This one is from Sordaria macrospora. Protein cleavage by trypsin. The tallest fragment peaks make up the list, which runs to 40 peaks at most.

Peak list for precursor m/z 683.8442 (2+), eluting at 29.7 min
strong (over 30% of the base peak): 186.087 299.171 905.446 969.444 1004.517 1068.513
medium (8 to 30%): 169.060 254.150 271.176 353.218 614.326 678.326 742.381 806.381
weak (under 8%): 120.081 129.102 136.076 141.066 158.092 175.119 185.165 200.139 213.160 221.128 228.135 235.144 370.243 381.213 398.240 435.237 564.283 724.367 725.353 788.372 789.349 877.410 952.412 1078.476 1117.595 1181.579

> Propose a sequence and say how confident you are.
{"ANIVYQNEM[+15.9949]IR": "confident"}

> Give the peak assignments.
mz,ion
136.076,imm Y
158.092,a(2)
169.060,b(2)-17
175.119,y(1)
185.165,int(IV-28)
186.087,b(2)
200.139,int(NI-28)
213.160,int(IV)
228.135,int(NI)
271.176,a(3)
299.171,b(3)
370.243,a(4)
381.213,b(4)-17
398.240,b(4)
435.237,y(3)
564.283,y(4)
614.326,y(5)-64
678.326,y(5)
742.381,y(6)-64
788.372,y(6)-18
789.349,y(6)-17
806.381,y(6)
905.446,y(7)-64
952.412,y(7)-17
969.444,y(7)
1004.517,y(8)-64
1068.513,y(8)
1117.595,y(9)-64

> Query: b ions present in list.
b2, b3 and b4.

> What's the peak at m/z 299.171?
Ion b(3) is the peak at m/z 299.171: the first 3 residues (ANI), charge 1+.

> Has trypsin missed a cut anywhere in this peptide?
The peptide contains none.

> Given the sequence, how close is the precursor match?
+2.0 ppm, based on a calculated m/z of 683.8428.